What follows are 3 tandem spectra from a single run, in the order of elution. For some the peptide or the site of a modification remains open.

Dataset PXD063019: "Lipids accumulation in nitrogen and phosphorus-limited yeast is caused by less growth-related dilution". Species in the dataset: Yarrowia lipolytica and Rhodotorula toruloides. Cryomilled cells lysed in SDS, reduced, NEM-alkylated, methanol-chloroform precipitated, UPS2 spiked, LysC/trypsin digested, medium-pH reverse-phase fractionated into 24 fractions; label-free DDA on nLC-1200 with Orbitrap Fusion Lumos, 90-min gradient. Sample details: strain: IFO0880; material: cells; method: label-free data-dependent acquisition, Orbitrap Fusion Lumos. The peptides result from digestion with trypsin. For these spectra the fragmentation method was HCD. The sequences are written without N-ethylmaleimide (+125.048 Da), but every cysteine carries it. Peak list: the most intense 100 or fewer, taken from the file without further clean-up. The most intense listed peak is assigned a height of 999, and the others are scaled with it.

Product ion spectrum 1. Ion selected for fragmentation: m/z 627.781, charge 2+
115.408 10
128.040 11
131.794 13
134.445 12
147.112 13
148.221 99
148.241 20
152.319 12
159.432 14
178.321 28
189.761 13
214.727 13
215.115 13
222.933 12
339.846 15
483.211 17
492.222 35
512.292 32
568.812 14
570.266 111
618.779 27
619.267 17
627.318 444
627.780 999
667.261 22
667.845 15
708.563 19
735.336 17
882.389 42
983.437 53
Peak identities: -
Peptide call: unidentified

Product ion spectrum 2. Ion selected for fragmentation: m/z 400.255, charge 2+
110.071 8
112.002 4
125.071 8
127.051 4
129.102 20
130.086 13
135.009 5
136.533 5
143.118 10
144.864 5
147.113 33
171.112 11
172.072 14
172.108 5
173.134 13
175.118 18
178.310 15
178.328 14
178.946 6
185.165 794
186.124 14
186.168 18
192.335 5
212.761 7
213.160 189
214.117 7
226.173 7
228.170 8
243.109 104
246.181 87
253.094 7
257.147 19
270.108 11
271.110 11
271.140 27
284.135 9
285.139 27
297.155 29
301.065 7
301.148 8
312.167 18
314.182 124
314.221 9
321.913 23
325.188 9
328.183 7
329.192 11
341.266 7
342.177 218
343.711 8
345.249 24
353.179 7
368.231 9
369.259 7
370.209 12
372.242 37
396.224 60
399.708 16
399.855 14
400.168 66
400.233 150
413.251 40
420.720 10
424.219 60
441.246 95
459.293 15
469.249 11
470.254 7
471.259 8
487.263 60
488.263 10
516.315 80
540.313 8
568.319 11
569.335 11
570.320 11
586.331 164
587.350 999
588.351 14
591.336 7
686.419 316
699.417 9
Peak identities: 147.11 y_1 +K, 246.18 y_2 +V, 345.25 y_3 +V, 459.29 y_4 +N, 516.32 y_5 +G, 587.35 y_6 +A, 686.42 y_7 +V, 343.71 y_7(2+), 213.16 b_2 +IV, 129.10 y_1-18, 130.09 y_1-17, 228.17 y_2-18, 570.32 y_6-17, 185.17 a_2, 143.12 internal-VA-28, 171.11 internal-VA, 172.07 internal-GN, 186.12 internal-NV-28, 214.12 internal-NV, 243.11 internal-AGN, 271.14 internal-GNV, 342.18 internal-VAGN, 370.21 internal-GNVV, 186.17 a_2 isotope, 588.35 y_6 isotope
Peptide call: IVAGNVVK, probability 99%

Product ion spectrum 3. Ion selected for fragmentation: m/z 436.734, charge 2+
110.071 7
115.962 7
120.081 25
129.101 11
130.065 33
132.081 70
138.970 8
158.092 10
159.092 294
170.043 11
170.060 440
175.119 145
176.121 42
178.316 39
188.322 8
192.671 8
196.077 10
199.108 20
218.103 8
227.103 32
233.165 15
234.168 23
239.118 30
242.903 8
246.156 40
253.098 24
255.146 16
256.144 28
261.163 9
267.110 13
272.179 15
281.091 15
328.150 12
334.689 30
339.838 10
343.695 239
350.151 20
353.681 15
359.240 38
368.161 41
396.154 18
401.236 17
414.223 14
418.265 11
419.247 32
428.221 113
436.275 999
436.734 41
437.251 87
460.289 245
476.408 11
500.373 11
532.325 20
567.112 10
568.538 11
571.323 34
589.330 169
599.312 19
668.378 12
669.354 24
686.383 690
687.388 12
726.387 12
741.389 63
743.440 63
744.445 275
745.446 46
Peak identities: 175.12 y_1 +R, 246.16 y_2 +A, 359.24 y_3 +L, 460.29 y_4 +T, 589.33 y_5 +E, 686.38 y_6 +P, 343.70 y_6(2+), 158.09 y_1-17, 571.32 y_5-18, 668.38 y_6-18, 669.35 y_6-17, 334.69 y_6-18(2+), 256.14 a_2, 428.22 prec-17(2+), 436.73 prec(2+), 199.11 internal-PE-28, 227.10 internal-PE, 328.15 internal-PET, 159.09 Imm-W, 176.12 y_1 isotope, 687.39 y_6 isotope
Peptide call: WPETLAR, probability 98%